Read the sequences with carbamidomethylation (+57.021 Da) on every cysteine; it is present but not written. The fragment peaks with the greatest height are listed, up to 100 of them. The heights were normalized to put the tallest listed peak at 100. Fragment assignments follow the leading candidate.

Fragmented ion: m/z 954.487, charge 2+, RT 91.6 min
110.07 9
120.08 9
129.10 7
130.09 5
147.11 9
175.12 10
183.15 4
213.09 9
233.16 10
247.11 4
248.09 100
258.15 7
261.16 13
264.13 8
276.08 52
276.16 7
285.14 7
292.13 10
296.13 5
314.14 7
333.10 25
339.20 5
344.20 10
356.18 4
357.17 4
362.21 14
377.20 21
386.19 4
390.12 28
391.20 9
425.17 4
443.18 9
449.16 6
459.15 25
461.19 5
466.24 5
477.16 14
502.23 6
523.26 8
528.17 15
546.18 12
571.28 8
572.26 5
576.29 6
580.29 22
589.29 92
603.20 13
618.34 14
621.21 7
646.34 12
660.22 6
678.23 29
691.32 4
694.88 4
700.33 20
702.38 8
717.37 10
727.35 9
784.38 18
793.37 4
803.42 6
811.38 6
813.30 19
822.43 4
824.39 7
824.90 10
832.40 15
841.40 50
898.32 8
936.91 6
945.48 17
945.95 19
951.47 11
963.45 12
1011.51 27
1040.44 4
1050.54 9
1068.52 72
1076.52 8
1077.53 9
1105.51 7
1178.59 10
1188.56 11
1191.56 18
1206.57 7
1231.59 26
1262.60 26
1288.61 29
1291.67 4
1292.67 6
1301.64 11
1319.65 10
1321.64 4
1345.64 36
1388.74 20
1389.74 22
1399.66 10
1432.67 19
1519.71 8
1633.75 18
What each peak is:
m/z 110.07: imm. H
m/z 120.08: imm. F
m/z 175.12: y1
m/z 264.13: a2
m/z 292.13: b2
m/z 391.20: b3
m/z 502.23: b4-H2O
m/z 576.29: y4
m/z 646.34: y10^2+
m/z 694.88: y11^2+
m/z 822.43: y6
m/z 841.40: b7-NH3
m/z 945.48: p-H2O^2+
m/z 951.47: y7
m/z 1050.54: y8
m/z 1068.52: b9-H2O
m/z 1178.59: y9
m/z 1291.67: y10
m/z 1292.67: y10 13C
m/z 1388.74: y11
m/z 1389.74: y11 13C
Proposed sequence: QYVEPIQVEVFHYTR
Conf.: 0.99
Other candidates: nothing close
Mods: none
Theoretical neutral mass: 1906.9577 Da
Intensity explained: 21%
Bonds covered: 10 of 14
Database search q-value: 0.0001
Protein: Probable conserved ATP-binding protein ABC transporter (Rv3197, O53343)
Stretches of unproven order: Q1-Y2, V10-F11, H12-T14
Apparently also in the isolation window: LFTFHADICTLPDTEK [z=2] - y1 147.11, b2 261.16, y2 276.16, b3 362.21, y3 377.20, y5 589.29, b6 717.37, y7 803.42, b7 832.40, y9 1076.52, b9 1105.51, y10 1191.56, b10 1206.57, y11 1262.60, b11 1319.65

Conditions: Organism of origin: Mycobacterium tuberculosis H37Rv. Enzyme used for proteolysis: trypsin. The data come from Orbitrap Eclipse.